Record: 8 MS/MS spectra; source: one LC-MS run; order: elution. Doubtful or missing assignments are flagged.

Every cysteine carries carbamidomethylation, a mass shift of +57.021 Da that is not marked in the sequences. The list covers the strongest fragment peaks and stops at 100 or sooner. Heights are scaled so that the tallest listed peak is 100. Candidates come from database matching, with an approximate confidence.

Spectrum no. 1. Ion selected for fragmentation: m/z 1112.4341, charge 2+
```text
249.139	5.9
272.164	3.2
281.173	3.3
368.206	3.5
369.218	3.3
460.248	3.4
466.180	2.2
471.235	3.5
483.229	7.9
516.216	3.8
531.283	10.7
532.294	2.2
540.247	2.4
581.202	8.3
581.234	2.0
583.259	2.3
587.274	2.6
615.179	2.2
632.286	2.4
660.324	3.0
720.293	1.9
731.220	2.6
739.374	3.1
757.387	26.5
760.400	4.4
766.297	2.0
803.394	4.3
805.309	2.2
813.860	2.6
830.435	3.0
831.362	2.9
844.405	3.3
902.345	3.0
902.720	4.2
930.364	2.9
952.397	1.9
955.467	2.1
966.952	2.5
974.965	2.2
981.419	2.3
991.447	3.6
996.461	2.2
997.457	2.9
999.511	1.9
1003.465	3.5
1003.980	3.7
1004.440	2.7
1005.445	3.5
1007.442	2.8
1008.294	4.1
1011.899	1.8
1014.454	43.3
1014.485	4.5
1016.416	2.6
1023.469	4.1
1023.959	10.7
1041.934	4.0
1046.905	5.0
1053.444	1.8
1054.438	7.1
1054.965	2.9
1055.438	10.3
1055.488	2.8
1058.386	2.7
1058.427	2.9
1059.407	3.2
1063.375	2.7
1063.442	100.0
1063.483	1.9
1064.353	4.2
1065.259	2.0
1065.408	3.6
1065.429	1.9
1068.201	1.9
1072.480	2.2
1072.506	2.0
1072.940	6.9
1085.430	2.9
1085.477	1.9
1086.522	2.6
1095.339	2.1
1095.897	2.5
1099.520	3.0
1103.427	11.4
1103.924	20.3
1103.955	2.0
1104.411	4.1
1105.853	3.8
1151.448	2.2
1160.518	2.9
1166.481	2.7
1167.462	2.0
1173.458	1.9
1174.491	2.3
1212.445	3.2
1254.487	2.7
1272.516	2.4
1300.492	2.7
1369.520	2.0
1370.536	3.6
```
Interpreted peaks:
mz,ion
1063.442,prec-H3PO4++
757.387,y7
1103.924,prec-NH3++
1103.427,prec-H2O++
531.283,y5
581.202,b5
483.229,b5-H3PO4
368.206,b4-H3PO4
460.248,y4
281.173,b3-H2O
739.374,y7-H2O
660.324,y6
831.362,b8-H3PO4
1166.481,y10
1300.492,b11
1058.386,b9
540.247,b6-H3PO4
466.180,b4
766.297,b7
1369.520,b12-H3PO4
Best match: RAAS[Phospho]DGQYENQS[Phospho]PEATSPR (near certain)

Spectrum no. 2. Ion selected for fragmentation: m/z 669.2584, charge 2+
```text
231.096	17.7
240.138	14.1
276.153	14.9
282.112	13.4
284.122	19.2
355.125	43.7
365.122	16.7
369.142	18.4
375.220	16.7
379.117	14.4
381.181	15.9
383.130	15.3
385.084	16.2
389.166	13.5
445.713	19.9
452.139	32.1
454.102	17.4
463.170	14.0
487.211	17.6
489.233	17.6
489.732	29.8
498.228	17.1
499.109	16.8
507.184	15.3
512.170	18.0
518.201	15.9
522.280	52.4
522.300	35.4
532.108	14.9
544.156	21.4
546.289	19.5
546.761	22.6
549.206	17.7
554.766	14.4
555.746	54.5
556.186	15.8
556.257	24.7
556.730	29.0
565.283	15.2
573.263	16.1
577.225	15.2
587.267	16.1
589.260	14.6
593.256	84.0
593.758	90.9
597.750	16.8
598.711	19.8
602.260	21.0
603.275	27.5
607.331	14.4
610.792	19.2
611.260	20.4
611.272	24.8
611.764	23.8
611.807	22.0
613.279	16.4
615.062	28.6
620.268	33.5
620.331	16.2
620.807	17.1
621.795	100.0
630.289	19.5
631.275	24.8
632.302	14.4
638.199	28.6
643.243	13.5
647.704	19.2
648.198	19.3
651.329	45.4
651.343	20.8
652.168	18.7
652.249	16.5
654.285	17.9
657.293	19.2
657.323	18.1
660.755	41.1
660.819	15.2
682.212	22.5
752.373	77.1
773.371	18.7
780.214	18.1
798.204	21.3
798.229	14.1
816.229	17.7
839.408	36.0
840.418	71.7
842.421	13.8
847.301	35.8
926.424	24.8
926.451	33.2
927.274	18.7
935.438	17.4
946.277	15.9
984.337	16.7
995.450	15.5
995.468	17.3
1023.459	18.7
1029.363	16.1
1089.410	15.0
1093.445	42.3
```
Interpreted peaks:
mz,ion
752.373,y6
555.746,y10-H3PO4++
651.329,y5
1093.445,y9
660.755,prec-NH3++
839.408,y7
522.300,y4
620.268,prec-H3PO4++
926.451,y8
816.229,b7
995.468,y9-H3PO4
498.228,y9-H3PO4++
499.109,b4
375.220,y3
276.153,y2
798.229,b7-H2O
Best match: EDS[Phospho]SSTEFVEK (very likely) / EDSS[Phospho]STEFVEK (long shot)

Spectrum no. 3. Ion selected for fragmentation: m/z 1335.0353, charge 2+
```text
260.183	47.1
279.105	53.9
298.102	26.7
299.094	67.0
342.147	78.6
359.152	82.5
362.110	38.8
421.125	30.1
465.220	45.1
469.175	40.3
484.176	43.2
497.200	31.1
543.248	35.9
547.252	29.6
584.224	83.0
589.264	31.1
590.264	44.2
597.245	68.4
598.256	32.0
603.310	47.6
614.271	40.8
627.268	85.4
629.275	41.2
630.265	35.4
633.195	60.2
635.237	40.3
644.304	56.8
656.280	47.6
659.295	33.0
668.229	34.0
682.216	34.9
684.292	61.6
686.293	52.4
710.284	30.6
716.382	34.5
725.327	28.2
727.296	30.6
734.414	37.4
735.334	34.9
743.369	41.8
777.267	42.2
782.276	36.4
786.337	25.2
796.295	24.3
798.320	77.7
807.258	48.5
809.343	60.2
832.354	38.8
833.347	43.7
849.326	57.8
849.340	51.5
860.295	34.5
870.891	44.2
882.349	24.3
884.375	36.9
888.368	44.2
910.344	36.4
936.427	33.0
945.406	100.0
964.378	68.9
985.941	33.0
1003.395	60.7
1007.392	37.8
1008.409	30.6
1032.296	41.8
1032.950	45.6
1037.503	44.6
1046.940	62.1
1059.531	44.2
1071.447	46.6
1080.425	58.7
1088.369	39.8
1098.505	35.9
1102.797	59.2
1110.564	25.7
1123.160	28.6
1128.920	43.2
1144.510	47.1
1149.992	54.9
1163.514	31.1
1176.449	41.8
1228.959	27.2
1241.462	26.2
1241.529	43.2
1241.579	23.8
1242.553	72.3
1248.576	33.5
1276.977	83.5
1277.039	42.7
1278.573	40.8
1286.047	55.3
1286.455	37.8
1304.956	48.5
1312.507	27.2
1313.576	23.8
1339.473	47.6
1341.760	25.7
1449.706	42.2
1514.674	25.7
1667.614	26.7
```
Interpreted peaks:
mz,ion
945.406,y9
627.268,y5
359.152,b4
684.292,y6
1286.047,prec-H3PO4++
1339.473,b14-H2O
1144.510,y11
888.368,y8
682.216,b7-H2O
1514.674,y15
1241.579,y12
Best match: [Acetyl]-ASSAS[Phospho]SSPAGTEDSAPAQGGFGSDYSR (long shot) / [Acetyl]-ASSASSS[Phospho]PAGTEDSAPAQGGFGSDYSR (long shot) / [Acetyl]-ASSASS[Phospho]SPAGTEDSAPAQGGFGSDYSR (long shot) / [Acetyl]-ASS[Phospho]ASSSPAGTEDSAPAQGGFGSDYSR (long shot)

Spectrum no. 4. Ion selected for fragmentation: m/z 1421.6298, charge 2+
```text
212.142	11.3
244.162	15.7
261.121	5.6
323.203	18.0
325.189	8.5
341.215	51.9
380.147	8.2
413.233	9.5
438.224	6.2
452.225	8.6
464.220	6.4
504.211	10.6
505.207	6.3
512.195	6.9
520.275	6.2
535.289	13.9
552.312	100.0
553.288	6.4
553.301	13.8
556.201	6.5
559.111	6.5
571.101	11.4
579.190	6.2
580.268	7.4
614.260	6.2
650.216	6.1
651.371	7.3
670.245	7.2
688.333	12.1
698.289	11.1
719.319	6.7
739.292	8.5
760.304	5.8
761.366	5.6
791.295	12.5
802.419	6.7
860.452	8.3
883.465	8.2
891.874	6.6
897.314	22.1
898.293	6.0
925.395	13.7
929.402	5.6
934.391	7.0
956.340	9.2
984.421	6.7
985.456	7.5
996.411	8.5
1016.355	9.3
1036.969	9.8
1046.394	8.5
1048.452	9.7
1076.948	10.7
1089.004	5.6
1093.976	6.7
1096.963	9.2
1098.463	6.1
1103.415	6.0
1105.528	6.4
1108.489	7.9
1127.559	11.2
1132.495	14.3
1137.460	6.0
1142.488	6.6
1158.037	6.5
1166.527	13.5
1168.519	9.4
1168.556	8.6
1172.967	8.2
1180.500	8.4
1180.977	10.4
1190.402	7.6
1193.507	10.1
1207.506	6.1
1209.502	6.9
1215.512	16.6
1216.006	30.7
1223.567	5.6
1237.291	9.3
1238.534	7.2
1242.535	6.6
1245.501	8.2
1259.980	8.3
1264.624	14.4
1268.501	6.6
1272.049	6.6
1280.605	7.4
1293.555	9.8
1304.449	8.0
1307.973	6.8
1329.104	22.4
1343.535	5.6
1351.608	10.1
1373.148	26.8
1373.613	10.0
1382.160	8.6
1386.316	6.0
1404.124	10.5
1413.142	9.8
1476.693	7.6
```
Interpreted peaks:
mz,ion
552.312,y5
341.215,y3
1216.006,y23++ M+1
323.203,y3-H2O
1215.512,y23++
244.162,y2
1264.624,y13
535.289,y5-NH3
1166.527,y23-H3PO4++
1127.559,y12
1076.948,y21-NH3++
1413.142,prec-NH3++
413.233,b4
1096.963,b22-H3PO4++
1180.500,b10
1476.693,y15
985.456,b9-H3PO4
651.371,y6
1242.535,b24-H2O++
1272.049,y24++
438.224,y4-NH3
1137.460,b22-NH3++
Best match: ADLIPYQDS[Phospho]PEGPDHSSASSGVPNPPK (very likely)

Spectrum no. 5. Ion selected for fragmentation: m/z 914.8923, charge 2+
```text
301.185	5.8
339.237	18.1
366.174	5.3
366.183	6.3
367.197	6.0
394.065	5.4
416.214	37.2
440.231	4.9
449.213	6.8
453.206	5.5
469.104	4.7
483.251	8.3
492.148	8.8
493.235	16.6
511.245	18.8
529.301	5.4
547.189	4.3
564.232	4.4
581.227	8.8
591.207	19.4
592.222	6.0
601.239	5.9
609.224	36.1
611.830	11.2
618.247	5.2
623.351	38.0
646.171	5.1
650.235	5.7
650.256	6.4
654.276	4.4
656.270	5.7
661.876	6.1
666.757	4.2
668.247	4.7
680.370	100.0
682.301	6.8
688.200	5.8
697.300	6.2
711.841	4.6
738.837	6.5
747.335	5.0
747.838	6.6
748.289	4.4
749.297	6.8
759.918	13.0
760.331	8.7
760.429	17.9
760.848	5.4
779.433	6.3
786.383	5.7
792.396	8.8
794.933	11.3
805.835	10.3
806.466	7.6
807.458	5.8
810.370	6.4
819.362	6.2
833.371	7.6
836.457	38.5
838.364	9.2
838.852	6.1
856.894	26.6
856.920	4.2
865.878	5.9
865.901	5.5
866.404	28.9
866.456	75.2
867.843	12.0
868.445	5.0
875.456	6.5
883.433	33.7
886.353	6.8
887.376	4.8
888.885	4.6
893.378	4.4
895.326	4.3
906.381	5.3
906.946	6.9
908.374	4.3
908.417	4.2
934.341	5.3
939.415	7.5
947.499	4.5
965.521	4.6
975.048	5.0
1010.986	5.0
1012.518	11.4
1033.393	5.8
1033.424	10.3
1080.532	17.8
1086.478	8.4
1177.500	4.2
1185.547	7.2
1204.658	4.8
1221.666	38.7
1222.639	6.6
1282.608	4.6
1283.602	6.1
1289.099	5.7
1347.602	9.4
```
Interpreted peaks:
mz,ion
680.370,y8
836.457,y10
623.351,y7
1080.532,y12
805.835,y16++
483.251,y11++
779.433,y9
366.183,b3
301.185,y3
453.206,b4
865.901,prec-H3PO4++
906.381,prec-NH3++
965.521,y11
947.499,y11-H2O
895.326,b8-H3PO4
Best match: FAFSS[Phospho]EDEGVGPGPAGPK (toss-up) / FAFS[Phospho]SEDEGVGPGPAGPK (toss-up)

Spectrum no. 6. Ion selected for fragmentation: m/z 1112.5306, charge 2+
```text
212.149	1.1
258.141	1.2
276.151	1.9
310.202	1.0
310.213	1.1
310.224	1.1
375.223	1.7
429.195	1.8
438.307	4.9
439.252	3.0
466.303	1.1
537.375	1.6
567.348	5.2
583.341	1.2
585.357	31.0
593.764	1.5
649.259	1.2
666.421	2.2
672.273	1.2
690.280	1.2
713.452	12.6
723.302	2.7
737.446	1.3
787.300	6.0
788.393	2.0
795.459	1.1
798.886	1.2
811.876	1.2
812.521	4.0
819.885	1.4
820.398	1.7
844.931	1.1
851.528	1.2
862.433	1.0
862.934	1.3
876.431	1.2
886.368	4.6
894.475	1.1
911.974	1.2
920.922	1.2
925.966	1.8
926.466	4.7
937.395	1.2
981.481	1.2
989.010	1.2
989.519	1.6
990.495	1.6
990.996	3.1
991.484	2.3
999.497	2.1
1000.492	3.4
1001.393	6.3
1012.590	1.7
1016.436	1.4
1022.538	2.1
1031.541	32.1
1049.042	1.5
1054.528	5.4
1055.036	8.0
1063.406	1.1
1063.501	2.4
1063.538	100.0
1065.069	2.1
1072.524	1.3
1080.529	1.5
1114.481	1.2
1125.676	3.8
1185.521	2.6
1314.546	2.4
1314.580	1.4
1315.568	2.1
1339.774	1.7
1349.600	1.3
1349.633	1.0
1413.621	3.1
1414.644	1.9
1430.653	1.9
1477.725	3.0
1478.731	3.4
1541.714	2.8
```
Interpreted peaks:
mz,ion
1063.538,prec-H3PO4++
585.357,y5
713.452,y6
1001.393,b8-H3PO4
787.300,b6-H3PO4
567.348,y5-H2O
438.307,int. VKPL
886.368,b7-H3PO4
812.521,y7
1125.676,y10
1413.621,b12-H3PO4
990.996,b17-H3PO4++ M+1
439.252,int. PLVE
1541.714,b13-H3PO4
1185.521,b10-H3PO4
999.497,y17-NH3++
276.151,y2
925.966,b16-H3PO4++
429.195,int. DLAE
375.223,y3
1339.774,y12
1012.590,y9
990.495,b17-H3PO4++
1080.529,prec-CH4SO++
819.885,b14-H3PO4++
1314.580,b11-H3PO4
258.141,y2-H2O
876.431,b15-H3PO4++
1114.481,b9-H3PO4
672.273,b5-H3PO4
310.213,int. PLV
Best match: [Acetyl]-S[Phospho]REM[Oxidation]QDVDLAEVKPLVEK (near certain)

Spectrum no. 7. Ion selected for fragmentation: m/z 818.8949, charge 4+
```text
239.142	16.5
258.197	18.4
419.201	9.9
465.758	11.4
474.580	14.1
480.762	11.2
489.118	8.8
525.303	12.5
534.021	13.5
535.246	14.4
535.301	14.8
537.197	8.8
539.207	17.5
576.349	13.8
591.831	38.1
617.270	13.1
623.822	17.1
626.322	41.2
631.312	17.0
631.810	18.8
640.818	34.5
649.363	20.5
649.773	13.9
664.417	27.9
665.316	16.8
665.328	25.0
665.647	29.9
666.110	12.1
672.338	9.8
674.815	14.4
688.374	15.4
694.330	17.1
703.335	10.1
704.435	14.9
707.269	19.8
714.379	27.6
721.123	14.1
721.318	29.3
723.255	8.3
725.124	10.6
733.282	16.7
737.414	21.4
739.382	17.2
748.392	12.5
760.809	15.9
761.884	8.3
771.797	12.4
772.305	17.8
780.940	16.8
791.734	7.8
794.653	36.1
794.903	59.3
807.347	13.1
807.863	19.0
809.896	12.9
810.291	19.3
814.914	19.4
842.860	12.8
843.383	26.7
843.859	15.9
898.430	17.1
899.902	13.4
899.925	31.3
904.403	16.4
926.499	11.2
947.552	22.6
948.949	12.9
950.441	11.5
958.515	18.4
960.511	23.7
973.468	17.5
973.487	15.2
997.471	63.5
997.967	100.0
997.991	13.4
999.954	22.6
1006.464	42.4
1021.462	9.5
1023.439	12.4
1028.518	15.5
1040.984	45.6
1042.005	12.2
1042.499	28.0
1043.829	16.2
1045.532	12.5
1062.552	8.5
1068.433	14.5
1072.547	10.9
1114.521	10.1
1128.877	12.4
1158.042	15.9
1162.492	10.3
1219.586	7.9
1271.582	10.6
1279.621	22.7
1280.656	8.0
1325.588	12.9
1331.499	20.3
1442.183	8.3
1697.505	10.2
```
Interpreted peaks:
mz,ion
997.967,y17++ M+1
997.471,y17++
1040.984,y18++
665.647,y17+++ M+1
664.417,b7-H3PO4
1279.621,b12
947.552,b10-H3PO4
631.810,b12-NH3++
958.515,b9
694.330,y18+++
631.312,b12-H2O++
665.316,y17+++
904.403,y7
1158.042,y20++
1028.518,b10-NH3
807.347,y13++
948.949,y16++
842.860,y14++
1045.532,b10
1114.521,y19++
Best match: KKPGALS[Phospho]PVSFSPVLAQSLEHDEHSCPFK (very likely)

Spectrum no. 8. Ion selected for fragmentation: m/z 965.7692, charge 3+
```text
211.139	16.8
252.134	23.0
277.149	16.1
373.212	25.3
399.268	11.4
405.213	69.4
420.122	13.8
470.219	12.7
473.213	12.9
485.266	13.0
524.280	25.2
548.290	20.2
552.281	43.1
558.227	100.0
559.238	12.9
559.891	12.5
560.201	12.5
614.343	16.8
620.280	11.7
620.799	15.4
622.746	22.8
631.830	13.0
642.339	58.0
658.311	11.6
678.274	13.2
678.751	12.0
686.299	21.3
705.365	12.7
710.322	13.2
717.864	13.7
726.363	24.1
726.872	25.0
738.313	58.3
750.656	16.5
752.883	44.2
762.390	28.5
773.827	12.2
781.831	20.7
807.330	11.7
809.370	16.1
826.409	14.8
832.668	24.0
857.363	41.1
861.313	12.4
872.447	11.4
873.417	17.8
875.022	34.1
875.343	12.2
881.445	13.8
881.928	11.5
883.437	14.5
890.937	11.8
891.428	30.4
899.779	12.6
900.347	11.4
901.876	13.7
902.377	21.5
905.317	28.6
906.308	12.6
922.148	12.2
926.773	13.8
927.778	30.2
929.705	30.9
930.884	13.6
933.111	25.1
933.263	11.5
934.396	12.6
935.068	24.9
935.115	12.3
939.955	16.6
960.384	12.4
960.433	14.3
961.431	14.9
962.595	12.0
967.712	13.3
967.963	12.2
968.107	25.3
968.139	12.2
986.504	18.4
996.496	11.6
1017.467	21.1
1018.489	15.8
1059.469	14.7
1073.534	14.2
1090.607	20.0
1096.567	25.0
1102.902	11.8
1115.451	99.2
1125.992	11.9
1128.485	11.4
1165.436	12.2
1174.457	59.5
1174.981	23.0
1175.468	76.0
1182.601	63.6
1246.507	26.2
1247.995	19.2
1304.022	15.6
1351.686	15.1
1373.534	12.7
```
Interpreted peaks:
mz,ion
558.227,y9++
1115.451,y9
1182.601,b13
738.313,y6
642.339,b7
857.363,y15++
905.317,y7
373.212,y3
933.111,prec-H3PO4+++
622.746,y10++
1017.467,y9-H3PO4
678.274,y11-H2O++
470.219,int. PATAE
1373.534,y11
678.751,y11-NH3++
807.330,y7-H3PO4
996.496,b11
Best match: LPSSSGLPAADVSPATAEEPLS[Phospho]PST[Phospho]PTR (toss-up) / LPSSSGLPAADVSPATAEEPLS[Phospho]PS[Phospho]TPTR (long shot)

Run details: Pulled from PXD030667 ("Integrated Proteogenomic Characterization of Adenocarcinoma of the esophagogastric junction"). Sampled organism(s): Homo sapiens. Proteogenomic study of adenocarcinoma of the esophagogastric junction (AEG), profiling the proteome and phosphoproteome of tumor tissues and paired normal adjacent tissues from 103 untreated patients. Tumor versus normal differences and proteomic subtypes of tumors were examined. The digestion used trypsin. Data were collected on autoflex.